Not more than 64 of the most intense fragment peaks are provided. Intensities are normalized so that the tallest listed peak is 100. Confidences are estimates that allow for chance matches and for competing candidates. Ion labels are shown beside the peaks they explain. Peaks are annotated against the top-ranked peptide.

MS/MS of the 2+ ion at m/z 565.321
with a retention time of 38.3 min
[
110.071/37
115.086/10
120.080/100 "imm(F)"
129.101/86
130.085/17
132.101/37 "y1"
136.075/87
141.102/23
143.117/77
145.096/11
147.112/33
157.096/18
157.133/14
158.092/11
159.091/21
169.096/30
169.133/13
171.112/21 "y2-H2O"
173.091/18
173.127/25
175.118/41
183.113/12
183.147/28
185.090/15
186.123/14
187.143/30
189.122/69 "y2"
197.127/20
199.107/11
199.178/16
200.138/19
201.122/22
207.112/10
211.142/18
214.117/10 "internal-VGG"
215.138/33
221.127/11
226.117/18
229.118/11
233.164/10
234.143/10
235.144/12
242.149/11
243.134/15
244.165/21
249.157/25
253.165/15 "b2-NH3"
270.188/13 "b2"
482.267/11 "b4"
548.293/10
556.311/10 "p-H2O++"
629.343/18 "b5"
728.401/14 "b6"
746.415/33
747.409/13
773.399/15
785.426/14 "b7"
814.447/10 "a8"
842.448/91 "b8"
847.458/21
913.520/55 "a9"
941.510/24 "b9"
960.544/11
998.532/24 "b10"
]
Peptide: IRPDFVGGVGI
Probability: 0.99
Modified residues: none | Formula: C52H84N14O14 | Calculated mass: 1128.6291 Da | Cleavages seen: 8 of 10 | Peptide ends: one end was not made by the enzyme | Stretches of unproven order: I1-R2, P3-D4

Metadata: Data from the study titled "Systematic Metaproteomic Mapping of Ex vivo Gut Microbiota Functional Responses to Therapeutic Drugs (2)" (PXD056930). Recorded for this sample: organism: human gut metagenome; material: feces (ex vivo cultured gut microbiota). enzyme=trypsin. Spectra were recorded on Orbitrap Exploris 480 using HCD fragmentation.